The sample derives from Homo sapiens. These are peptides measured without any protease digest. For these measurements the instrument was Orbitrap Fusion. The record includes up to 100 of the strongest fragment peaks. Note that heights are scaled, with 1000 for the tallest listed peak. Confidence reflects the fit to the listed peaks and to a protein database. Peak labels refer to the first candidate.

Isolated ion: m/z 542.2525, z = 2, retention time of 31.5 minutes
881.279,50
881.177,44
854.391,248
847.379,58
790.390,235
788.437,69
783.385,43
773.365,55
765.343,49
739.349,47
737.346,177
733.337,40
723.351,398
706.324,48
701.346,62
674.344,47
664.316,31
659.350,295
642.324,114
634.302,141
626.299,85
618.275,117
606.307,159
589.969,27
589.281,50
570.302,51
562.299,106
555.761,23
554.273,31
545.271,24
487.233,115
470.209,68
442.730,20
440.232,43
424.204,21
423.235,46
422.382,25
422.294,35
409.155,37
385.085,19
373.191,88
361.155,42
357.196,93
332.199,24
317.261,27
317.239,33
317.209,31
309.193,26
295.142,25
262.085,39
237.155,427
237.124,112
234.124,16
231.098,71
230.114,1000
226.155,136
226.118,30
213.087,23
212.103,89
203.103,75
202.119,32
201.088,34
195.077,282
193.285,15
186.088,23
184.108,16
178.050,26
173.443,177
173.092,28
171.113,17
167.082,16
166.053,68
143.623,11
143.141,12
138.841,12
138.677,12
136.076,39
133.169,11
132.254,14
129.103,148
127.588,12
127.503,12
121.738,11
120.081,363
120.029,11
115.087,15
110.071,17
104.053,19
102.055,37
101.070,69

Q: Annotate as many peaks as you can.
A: 230.114 b2 | 723.351 y6 | 120.081 immonium F | 659.350 y6-CH4SO | 854.391 y7 | 790.390 y7-CH4SO | 634.302 internal PKM[Oxidation]NF | 487.233 internal PKM[Oxidation]N | 237.124 y2 | 562.299 y5-CH4SO | 357.196 internal MPK | 212.103 b2-H2O | 373.191 internal PKM[Oxidation] | 626.299 y5 | 101.070 immonium Q | 847.379 b7 | 706.324 y6-NH3 | 783.385 b7-CH4SO | 361.155 b3 | 733.337 b6 | 409.155 internal M[Oxidation]NF | 202.119 a2 | 213.087 b2-NH3 | 104.053 immonium M

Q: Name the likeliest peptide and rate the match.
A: {"TQMPKM[Oxidation]NFA": 0.99}

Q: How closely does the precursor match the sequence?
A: Error +1.4 ppm vs. calculated m/z 542.2517.

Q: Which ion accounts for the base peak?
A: That's b2 at m/z 230.114, in other words the first 2 residues (TQ), charge 1+.